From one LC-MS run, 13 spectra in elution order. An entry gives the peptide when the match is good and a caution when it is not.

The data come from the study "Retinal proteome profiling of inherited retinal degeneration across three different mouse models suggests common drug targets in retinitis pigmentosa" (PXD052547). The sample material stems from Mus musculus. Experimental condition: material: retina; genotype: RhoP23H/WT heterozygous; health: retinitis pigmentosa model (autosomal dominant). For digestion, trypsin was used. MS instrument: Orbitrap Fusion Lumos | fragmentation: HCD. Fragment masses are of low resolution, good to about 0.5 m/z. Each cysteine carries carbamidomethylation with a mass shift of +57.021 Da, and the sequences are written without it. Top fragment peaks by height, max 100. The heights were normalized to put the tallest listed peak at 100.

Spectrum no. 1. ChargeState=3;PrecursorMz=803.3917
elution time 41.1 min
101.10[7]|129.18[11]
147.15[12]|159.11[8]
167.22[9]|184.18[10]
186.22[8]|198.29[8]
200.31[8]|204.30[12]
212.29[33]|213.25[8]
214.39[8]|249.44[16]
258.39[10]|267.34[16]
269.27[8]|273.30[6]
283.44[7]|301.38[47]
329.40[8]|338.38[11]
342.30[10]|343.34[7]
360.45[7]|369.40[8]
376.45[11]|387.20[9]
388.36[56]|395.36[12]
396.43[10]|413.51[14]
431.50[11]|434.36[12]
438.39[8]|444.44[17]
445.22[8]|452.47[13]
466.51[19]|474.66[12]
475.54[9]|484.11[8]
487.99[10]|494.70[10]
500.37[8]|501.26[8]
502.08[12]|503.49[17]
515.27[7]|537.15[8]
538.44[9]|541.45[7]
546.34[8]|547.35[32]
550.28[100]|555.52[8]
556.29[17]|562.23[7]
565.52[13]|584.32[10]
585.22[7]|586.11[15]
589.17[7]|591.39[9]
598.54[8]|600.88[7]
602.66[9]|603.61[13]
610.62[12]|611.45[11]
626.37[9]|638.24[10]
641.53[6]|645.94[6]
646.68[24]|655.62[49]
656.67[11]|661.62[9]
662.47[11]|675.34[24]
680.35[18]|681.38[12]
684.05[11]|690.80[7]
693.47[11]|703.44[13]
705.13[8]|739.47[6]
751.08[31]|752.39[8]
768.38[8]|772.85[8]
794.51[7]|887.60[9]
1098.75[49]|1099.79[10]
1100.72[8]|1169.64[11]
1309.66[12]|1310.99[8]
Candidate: EHANIDAQSGSQAPNPSTTISPGK via the M+1 peak, 0.85; something unlisted, 0.15
Identified fragments:
129.18 → y_1-H2O
147.15 → y_1
186.22 → y_2-H2O
204.30 → y_2
267.34 → b_2
301.38 → y_3
338.38 → b_3
376.45 → b_7^2
388.36 → y_4
434.36 → b_4-H2O
444.44 → y_9^2
452.47 → b_4
484.11 → b_9^2
547.35 → b_5-H2O
550.28 → y_11^2
565.52 → b_5
602.66 → y_6
655.62 → b_13^2
662.47 → b_6-H2O
680.35 → b_6
703.44 → y_7
887.60 → y_9
1098.75 → y_11
1099.79 → y_11 13C
1169.64 → y_12
1309.66 → b_13

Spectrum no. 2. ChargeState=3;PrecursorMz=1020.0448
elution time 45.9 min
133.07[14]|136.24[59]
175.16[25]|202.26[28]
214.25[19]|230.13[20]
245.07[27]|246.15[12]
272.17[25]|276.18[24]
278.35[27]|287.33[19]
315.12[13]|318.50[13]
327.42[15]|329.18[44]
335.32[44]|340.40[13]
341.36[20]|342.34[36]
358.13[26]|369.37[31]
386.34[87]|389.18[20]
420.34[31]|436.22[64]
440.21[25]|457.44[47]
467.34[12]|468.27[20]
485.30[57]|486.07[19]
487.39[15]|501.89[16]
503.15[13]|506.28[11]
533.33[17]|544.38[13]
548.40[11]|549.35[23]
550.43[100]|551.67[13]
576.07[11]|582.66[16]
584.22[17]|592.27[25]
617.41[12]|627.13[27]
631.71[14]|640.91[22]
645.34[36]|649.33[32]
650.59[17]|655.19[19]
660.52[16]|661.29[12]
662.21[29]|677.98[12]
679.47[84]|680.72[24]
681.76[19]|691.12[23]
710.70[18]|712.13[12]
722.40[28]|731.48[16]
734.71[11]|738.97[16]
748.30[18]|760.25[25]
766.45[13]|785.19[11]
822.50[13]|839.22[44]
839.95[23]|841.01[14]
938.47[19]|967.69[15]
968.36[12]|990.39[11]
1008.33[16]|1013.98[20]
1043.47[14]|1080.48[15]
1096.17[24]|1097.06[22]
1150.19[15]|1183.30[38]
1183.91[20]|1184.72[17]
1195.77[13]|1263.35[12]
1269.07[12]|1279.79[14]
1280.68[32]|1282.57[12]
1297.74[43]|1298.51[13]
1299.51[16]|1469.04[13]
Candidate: VNDGVCDCCDGTDEYNSGTVCENTCR via the M+1 peak, 0.85; something unlisted, 0.15
Identified fragments:
136.24 → imm(Y)
175.16 → y_1
214.25 → b_2
329.18 → b_3
335.32 → y_2
340.40 → y_5^2
386.34 → b_4
420.34 → y_6^2
436.22 → y_3
467.34 → b_5-H2O
468.27 → b_5-NH3
485.30 → b_5
533.33 → y_4-NH3
550.43 → y_4
645.34 → b_6
649.33 → y_11^2
679.47 → y_5
734.71 → b_13^2
760.25 → b_7
839.22 → y_6
938.47 → y_7
1013.98 → precursor-H2O^3
1080.48 → b_9
1183.30 → y_10
1297.74 → y_11

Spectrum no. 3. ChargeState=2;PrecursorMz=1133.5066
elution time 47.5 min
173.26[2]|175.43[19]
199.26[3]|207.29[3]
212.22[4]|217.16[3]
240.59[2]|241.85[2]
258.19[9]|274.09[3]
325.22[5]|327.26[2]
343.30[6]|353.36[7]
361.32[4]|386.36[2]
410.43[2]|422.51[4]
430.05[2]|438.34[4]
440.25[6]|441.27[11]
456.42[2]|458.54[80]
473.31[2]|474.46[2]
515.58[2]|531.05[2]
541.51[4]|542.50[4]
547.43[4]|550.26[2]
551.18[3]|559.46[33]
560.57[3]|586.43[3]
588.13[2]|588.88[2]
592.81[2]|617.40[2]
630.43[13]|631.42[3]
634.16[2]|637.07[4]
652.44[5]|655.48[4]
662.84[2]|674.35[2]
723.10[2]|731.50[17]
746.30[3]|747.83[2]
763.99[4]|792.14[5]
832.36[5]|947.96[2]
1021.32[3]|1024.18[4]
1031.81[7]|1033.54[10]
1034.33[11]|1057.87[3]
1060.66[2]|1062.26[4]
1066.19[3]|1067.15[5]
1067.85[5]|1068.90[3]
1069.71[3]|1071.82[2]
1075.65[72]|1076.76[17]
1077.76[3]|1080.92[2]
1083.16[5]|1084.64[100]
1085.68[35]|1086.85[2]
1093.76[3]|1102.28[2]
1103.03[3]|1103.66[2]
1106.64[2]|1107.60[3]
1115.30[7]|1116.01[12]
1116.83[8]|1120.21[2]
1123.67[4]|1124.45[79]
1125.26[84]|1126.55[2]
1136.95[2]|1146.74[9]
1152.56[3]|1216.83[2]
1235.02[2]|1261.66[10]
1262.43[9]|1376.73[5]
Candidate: EAGLSQS(+79.97)HDDLSNTTATPSVR, 0.80; EAGLS(+79.97)QSHDDLSNTTATPSVR, 0.15
Same sequence; the site is what is uncertain.
Identified fragments, taking the likeliest candidate:
173.26 → a_2
175.43 → y_1
258.19 → b_3
353.36 → b_4-H2O
361.32 → y_3
441.27 → y_4-NH3 or b_5-NH3
458.54 → y_4 or b_5
541.51 → y_5-H2O
559.46 → y_5
560.57 → y_5 13C
586.43 → b_6
630.43 → y_6
655.48 → b_7-H3PO4
731.50 → y_7
1033.54 → y_10
1084.64 → precursor-H3PO4^2
1124.45 → precursor-H2O^2
1146.74 → y_11
1261.66 → y_12
1376.73 → y_13

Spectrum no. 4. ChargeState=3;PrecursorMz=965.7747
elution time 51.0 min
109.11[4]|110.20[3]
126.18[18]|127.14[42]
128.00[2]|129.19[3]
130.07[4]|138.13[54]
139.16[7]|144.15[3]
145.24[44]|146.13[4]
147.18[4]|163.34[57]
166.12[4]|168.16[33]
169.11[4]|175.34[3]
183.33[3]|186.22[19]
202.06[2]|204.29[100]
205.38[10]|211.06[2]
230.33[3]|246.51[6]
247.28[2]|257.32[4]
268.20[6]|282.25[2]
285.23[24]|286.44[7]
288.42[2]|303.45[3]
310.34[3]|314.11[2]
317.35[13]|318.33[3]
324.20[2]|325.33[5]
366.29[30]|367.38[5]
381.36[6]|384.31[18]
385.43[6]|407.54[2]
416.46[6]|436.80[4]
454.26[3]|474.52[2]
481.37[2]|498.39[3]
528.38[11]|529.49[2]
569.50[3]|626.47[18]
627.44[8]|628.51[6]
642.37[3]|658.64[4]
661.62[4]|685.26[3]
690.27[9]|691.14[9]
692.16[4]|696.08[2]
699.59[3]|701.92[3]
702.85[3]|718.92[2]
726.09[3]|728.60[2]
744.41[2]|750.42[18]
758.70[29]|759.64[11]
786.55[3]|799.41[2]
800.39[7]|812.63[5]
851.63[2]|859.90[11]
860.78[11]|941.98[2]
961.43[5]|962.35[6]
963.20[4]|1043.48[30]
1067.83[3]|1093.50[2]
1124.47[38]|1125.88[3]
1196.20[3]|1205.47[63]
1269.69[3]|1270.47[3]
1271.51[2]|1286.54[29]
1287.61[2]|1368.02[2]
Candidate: NYM(+15.99)SN(+0.98)PSYNYEIVNRASLACGPMVK, 0.15; NYM(+15.99)SNPSYNYEIVN(+0.98)RASLACGPMVK, 0.10; N(+0.98)YM(+15.99)SNPSYNYEIVNRASLACGPMVK, 0.05; something unlisted, 0.70
Same sequence; the site is what is uncertain.
Identified fragments, taking the likeliest candidate:
147.18 → y_1
626.47 → b_10^2
691.14 → y_6
692.16 → y_6 13C
701.92 → y_13^2
758.70 → y_14^2
962.35 → y_9
963.20 → y_9 13C
1043.48 → y_18^2
1286.54 → y_12-NH3
1287.61 → y_12-NH3 13C

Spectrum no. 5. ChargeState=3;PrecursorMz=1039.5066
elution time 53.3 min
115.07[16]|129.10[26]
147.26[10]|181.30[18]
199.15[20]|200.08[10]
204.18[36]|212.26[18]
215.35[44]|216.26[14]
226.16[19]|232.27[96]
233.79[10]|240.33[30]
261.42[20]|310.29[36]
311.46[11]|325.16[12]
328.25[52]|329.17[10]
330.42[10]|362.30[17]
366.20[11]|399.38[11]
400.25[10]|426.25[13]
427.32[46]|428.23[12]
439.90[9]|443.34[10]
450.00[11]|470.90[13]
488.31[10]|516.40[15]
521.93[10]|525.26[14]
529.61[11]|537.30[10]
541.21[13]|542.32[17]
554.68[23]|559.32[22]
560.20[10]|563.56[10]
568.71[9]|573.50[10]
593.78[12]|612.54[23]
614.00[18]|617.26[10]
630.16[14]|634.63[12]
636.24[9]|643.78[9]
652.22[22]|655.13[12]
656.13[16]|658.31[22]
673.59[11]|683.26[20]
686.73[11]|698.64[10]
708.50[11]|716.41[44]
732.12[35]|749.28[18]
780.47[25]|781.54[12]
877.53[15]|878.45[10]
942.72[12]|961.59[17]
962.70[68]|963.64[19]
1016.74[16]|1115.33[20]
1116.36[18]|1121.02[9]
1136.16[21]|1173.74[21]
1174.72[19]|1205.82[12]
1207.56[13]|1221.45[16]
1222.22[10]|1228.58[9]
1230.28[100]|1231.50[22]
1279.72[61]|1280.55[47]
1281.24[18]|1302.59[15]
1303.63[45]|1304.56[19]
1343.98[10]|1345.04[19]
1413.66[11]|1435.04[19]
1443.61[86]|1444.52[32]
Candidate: ACPTEVNDNLNQTVEKPN(+0.98)ITPPASYTNK, 0.55; ACPTEVNDNLNQ(+0.98)TVEKPNITPPASYTNK, 0.10; ACPTEVN(+0.98)DNLNQTVEKPNITPPASYTNK, 0.05; ACPTEVNDNLN(+0.98)QTVEKPNITPPASYTNK, 0.05; something unlisted, 0.25
Same sequence; the site is what is uncertain.
Identified fragments, taking the likeliest candidate:
147.26 → y_1
204.18 → a_2
232.27 → b_2
261.42 → y_2
362.30 → y_3
525.26 → y_4
541.21 → b_5-H2O
559.32 → b_5
560.20 → b_5 13C
612.54 → y_5
658.31 → b_6
683.26 → y_6
716.41 → y_13^2
780.47 → y_7
781.54 → y_7 13C
877.53 → y_8
878.45 → y_8 13C
961.59 → y_9-NH3
962.70 → y_26^3
1228.58 → b_11
1230.28 → y_22^2
1279.72 → y_23^2
1303.63 → y_12
1304.56 → y_12 13C
1443.61 → y_26^2

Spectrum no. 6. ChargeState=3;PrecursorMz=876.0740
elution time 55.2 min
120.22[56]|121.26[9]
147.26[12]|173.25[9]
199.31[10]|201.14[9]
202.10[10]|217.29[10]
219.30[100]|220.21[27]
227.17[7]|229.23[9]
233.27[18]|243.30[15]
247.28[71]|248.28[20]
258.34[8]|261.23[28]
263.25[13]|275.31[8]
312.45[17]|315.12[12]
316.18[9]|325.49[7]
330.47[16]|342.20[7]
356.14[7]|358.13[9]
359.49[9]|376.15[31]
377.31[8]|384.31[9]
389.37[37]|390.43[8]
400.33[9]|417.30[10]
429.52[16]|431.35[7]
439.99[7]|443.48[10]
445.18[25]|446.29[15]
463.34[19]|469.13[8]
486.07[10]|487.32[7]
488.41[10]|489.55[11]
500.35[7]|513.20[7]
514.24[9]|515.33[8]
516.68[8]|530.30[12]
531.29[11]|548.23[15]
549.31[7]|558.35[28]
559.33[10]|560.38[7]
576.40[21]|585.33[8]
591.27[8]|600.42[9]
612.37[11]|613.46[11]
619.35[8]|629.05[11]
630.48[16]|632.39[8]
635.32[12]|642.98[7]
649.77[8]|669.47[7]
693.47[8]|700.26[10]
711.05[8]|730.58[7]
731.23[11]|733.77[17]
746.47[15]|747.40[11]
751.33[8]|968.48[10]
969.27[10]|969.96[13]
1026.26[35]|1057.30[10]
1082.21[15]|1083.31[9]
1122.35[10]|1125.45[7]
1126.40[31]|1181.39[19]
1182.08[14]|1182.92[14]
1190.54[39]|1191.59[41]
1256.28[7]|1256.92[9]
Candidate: FVESILSNNTTDDHCQ(+0.98)EFVNQK, 0.40; FVESILSNN(+0.98)TTDDHCQEFVNQK, 0.15; FVESILSNNTTDDHCQEFVNQK via the M+1 peak, 0.15; FVESILSN(+0.98)NTTDDHCQEFVNQK, 0.15; something unlisted, 0.15
Identified fragments, taking the likeliest candidate:
120.22 → imm(F)
147.26 → y_1
219.30 → a_2
229.23 → b_2-H2O
247.28 → b_2
258.34 → y_2-NH3
275.31 → y_2
376.15 → b_3
377.31 → b_3 13C
389.37 → y_3
390.43 → y_3 13C
463.34 → b_4
488.41 → y_4
558.35 → b_5-H2O
559.33 → b_5-H2O 13C
576.40 → b_5
635.32 → y_5
711.05 → y_11^2
746.47 → y_6-H2O
751.33 → y_19^3
1026.26 → y_17^2
1126.40 → y_19^2
1190.54 → y_9

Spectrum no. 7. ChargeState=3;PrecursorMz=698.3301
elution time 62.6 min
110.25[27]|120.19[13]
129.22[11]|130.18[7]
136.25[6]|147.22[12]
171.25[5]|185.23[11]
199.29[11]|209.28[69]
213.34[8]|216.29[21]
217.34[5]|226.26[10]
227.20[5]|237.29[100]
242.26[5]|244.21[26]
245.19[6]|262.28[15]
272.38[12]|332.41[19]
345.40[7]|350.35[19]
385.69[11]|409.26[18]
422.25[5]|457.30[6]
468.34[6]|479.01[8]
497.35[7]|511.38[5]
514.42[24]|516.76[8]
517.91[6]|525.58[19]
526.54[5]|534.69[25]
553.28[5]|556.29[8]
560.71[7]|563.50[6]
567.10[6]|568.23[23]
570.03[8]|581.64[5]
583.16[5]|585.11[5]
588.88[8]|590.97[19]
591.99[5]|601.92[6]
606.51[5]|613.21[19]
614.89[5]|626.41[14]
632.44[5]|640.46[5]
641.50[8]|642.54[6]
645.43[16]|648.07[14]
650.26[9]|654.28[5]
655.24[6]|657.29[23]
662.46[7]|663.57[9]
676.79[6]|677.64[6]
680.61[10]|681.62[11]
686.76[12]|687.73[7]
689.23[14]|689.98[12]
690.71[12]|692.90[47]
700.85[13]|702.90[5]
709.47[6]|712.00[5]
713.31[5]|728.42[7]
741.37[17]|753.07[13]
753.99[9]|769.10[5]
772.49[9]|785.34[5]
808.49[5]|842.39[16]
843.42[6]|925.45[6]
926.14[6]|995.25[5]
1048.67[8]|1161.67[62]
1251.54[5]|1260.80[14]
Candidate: no reliable match

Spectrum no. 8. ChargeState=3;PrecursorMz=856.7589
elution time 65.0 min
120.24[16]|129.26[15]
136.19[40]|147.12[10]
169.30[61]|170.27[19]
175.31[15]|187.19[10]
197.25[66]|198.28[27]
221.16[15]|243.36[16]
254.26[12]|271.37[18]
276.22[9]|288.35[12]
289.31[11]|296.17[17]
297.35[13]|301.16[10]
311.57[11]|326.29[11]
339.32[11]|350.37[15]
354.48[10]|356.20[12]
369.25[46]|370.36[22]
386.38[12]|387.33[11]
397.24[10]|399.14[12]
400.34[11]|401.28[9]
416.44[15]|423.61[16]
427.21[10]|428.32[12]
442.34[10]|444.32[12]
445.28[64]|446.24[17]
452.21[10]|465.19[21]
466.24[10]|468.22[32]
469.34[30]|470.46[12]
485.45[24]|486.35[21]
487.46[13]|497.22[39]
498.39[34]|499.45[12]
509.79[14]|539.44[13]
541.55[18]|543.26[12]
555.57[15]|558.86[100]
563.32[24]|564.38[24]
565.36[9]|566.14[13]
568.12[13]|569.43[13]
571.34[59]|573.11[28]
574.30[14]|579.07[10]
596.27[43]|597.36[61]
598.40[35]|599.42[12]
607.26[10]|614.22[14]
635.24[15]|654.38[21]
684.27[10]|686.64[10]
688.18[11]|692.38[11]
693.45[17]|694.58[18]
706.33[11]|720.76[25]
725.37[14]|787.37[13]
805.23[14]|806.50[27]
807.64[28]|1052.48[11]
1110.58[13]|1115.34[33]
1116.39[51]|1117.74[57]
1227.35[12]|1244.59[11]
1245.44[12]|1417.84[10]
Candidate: YGEDGLAGESVEFQNLATLKPSNK via the M+1 peak, 0.55; YGEDGLAGESVEFQ(+0.98)NLATLKPSNK, 0.20; YGEDGLAGESVEFQN(+0.98)LATLKPSNK, 0.05; something unlisted, 0.20
Identified fragments, taking the likeliest candidate:
120.24 → imm(F)
136.19 → imm(Y)
147.12 → y_1
221.16 → b_2
427.21 → y_4-H2O
445.28 → y_4
446.24 → y_4 13C
465.19 → b_4
635.24 → b_6
706.33 → b_7
787.37 → y_7
1110.58 → b_21^2

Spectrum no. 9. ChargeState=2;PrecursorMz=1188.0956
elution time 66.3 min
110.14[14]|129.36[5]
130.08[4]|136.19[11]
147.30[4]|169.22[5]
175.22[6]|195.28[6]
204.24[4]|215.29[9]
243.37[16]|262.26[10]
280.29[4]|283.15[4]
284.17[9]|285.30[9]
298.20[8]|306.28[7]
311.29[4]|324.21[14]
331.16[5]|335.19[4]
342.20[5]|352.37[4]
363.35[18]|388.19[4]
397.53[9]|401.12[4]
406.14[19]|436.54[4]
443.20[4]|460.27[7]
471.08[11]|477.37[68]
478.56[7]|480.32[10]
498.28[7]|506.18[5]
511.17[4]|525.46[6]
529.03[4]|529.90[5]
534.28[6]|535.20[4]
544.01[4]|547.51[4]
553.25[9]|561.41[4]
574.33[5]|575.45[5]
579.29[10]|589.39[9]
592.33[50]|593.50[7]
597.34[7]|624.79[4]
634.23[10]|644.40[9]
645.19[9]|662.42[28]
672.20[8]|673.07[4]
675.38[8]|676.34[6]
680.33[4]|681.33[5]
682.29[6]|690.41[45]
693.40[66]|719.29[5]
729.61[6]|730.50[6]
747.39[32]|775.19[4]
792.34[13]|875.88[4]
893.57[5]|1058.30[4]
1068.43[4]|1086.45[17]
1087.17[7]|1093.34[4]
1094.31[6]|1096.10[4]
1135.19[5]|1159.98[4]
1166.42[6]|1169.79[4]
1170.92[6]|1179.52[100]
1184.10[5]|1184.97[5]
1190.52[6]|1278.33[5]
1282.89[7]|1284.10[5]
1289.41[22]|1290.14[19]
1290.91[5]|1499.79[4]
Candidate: EIYFHGEPIPVTVTVTN(+0.98)NTDK, 0.70; EIYFHGEPIPVTVTVTNN(+0.98)TDK, 0.30
Same sequence; the site is what is uncertain.
Identified fragments, taking the likeliest candidate:
110.14 → imm(H)
130.08 → y_1-NH3
136.19 → imm(Y)
147.30 → y_1
215.29 → a_2
243.37 → b_2
262.26 → y_2
363.35 → y_3
388.19 → b_3-H2O
406.14 → b_3
460.27 → y_4-NH3
477.37 → y_4
478.56 → y_4 13C
525.46 → a_4
553.25 → b_4
574.33 → y_5-H2O
592.33 → y_5
593.50 → y_5 13C
662.42 → a_5
672.20 → b_5-H2O
673.07 → b_5-H2O 13C
675.38 → y_6-H2O
690.41 → b_5
693.40 → y_6
747.39 → b_6
792.34 → y_7
893.57 → y_8
1086.45 → b_9
1179.52 → precursor-H2O^2
1282.89 → b_11
1499.79 → y_14

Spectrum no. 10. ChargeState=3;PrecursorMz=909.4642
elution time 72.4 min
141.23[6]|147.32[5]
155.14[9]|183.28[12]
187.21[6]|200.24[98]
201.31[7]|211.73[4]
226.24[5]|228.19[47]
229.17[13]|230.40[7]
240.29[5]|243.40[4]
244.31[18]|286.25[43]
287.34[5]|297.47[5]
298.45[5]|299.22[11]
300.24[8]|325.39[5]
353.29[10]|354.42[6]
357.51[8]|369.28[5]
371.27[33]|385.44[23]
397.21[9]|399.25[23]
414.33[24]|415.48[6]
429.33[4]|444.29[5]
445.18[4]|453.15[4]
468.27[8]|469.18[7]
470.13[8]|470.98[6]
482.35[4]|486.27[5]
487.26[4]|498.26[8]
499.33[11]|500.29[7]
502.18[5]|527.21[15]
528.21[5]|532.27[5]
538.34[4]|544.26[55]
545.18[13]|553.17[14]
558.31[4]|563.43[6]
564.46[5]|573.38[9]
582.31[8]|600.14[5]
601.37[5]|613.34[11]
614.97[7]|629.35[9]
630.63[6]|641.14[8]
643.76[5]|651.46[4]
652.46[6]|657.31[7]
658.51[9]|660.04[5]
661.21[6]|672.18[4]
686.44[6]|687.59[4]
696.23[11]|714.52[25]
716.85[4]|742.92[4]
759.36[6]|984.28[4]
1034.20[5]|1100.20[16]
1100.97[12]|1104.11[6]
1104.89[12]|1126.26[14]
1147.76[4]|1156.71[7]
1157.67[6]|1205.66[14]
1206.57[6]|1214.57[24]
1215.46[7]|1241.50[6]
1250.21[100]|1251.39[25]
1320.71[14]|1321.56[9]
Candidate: NIADLMTQAGVEELDPEN(+0.98)KIPTAQK, 0.60; NIADLMTQAGVEELDPENKIPTAQK via the M+1 peak, 0.15; NIADLMTQAGVEELDPENKIPTAQ(+0.98)K, 0.10; something unlisted, 0.15
Identified fragments, taking the likeliest candidate:
200.24 → a_2
228.19 → b_2
299.22 → b_3
397.21 → b_4-NH3
414.33 → b_4
415.48 → b_4 13C
499.33 → a_5 or b_10-H2O^2
527.21 → b_5
528.21 → b_5 13C
544.26 → y_5
545.18 → y_5 13C
613.34 → b_12-H2O^2
641.14 → b_6-NH3
657.31 → y_6
658.51 → b_6
759.36 → b_7
1205.66 → y_22-H2O^2
1214.57 → y_22^2
1250.21 → y_23^2

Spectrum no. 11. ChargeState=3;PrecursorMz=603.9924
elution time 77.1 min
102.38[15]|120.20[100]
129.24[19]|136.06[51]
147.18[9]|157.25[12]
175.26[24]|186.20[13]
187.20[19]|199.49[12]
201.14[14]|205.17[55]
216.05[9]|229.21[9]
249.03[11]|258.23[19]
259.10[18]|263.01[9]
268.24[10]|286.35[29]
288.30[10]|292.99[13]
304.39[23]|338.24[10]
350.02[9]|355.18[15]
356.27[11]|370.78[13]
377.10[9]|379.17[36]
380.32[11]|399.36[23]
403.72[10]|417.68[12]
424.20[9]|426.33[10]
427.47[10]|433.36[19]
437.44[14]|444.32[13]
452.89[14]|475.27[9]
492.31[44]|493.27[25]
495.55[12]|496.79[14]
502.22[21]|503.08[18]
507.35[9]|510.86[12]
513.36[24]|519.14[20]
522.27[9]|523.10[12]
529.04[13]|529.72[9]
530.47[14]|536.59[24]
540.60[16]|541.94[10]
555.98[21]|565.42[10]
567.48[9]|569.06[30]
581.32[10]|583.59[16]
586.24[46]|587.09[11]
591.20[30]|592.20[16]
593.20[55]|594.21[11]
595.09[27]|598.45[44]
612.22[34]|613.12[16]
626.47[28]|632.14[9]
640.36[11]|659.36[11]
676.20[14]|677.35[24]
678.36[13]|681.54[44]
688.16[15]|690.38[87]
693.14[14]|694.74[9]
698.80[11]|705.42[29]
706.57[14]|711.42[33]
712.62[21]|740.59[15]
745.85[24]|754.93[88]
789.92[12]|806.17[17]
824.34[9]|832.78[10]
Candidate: QELAAVVYETNVLGFR via the M+1 peak, 0.99
Identified fragments:
120.20 → imm(F)
136.06 → imm(Y)
175.26 → y_1
258.23 → b_2
379.17 → y_3
380.32 → y_3 13C
492.31 → y_4
513.36 → b_5
591.20 → y_5
612.22 → b_6
613.12 → b_6 13C
659.36 → b_12^2
705.42 → y_6
706.57 → y_6 13C
711.42 → b_7

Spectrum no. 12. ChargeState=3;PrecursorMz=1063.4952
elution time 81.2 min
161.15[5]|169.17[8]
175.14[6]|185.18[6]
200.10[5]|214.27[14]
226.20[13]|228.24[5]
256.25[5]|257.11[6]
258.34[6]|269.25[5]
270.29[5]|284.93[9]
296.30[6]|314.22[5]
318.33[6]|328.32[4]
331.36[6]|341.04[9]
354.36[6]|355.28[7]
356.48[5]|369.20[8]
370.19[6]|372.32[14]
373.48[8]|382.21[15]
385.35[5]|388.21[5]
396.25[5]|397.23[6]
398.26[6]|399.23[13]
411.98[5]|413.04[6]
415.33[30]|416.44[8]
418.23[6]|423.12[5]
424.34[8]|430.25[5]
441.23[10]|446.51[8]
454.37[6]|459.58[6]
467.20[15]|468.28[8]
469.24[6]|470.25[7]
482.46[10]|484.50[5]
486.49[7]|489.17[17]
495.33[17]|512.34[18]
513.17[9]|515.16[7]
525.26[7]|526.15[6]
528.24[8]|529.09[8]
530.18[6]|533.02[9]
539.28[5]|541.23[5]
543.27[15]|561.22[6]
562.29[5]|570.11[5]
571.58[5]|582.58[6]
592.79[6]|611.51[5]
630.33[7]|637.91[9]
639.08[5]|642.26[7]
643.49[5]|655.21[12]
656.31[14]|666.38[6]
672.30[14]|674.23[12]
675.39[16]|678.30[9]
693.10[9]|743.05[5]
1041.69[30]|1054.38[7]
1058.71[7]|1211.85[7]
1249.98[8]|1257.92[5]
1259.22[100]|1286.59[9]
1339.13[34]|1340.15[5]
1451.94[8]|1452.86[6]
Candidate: unknown

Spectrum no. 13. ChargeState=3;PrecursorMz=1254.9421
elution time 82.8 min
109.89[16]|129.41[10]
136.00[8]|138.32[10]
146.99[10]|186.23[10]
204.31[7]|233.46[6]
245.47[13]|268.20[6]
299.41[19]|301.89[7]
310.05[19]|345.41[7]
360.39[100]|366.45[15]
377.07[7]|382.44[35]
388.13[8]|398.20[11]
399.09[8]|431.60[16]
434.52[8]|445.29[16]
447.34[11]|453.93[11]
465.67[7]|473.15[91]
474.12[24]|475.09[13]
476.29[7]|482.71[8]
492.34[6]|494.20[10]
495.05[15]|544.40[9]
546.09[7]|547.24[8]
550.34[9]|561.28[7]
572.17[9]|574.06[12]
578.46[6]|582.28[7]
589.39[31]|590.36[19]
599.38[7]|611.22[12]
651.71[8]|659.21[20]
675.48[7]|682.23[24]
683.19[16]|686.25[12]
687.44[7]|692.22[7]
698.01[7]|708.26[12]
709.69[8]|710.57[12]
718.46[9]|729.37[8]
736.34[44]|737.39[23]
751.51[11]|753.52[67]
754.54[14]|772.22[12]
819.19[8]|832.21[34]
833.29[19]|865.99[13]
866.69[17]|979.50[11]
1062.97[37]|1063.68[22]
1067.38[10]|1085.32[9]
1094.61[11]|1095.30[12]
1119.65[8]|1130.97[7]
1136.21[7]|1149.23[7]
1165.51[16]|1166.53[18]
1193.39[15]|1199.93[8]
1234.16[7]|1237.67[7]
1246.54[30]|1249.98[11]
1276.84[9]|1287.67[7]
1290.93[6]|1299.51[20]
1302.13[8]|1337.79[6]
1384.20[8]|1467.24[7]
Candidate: HLDSSAAAIIDAPM(+15.99)DIPGLNLSQQEYYPYVYYK via the M+1 peak, 0.80; HLDSSAAAIIDAPM(+15.99)DIPGLN(+0.98)LSQQEYYPYVYYK, 0.05; something unlisted, 0.15
A deamidated peptide is hard to tell from a heavier isotope of the unmodified one.
Identified fragments, taking the likeliest candidate:
136.00 → imm(Y)
146.99 → y_1
310.05 → y_2
377.07 → b_8^2
473.15 → y_3
474.12 → y_3 13C
572.17 → y_4
611.22 → b_6
682.23 → b_7
708.26 → y_10^2
753.52 → b_8
754.54 → b_8 13C
819.19 → b_16^2
832.21 → y_6
833.29 → y_6 13C
979.50 → b_10
1062.97 → y_17^2
1094.61 → b_11
1119.65 → y_18^2
1165.51 → b_12
1287.67 → y_9
1299.51 → y_21^2
1384.20 → b_26^2